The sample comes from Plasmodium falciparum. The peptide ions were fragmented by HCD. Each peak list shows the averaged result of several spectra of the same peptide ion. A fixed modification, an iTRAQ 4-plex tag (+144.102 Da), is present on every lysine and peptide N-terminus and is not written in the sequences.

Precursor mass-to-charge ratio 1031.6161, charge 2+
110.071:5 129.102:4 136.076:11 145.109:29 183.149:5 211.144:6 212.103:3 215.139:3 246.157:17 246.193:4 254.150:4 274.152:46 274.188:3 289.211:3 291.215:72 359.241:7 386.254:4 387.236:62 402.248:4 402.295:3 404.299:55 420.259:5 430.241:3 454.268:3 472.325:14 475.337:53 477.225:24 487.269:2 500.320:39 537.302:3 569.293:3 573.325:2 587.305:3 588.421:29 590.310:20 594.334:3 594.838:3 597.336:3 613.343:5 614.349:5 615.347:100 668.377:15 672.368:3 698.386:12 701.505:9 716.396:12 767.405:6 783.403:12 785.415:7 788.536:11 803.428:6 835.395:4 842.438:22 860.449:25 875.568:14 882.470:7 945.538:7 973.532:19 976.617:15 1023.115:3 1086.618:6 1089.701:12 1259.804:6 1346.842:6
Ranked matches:
#1 EIIDTSGILTSSLLALK, probability 99%
Modified residues: only the fixed ones
Chemical formula: C87[13C]6H164N20[15N]2O29
Calculated mass: 2061.2177 Da
Order not shown by the fragments: none
Fragment ions:
110.071 5 ?
129.102 4 ?
136.076 11 ?
145.109 29 intact tag
183.149 5 ?
211.144 6 ?
212.103 3 ?
215.139 3 int LT
246.157 17 a1
246.193 4 ?
254.150 4 ?
274.152 46 b1
274.188 3 y1-NH3
289.211 3 ?
291.215 72 y1
359.241 7 a2
386.254 4 ?
387.236 62 b2
402.248 4 ?
402.295 3 ?
404.299 55 y2
420.259 5 ?
430.241 3 ?
454.268 3 ?
472.325 14 a3
475.337 53 y3
477.225 24 ?
487.269 2 ?
500.320 39 b3
537.302 3 ?
569.293 3 ?
573.325 2 ?
587.305 3 ?
588.421 29 y4
590.310 20 ?
594.334 3 ?
594.838 3 ?
597.336 3 b4-H2O
613.343 5 ?
614.349 5 ?
615.347 100 b4
668.377 15 ?
672.368 3 ?
698.386 12 b5-H2O
701.505 9 y5
716.396 12 b5
767.405 6 ?
783.403 12 ?
785.415 7 b6-H2O
788.536 11 y6
803.428 6 b6
835.395 4 ?
842.438 22 b7-H2O
860.449 25 b7
875.568 14 y7
882.470 7 ?
945.538 7 a8
973.532 19 b8
976.617 15 y8
1023.115 3 ?
1086.618 6 b9
1089.701 12 y9
1259.804 6 y11
1346.842 6 y12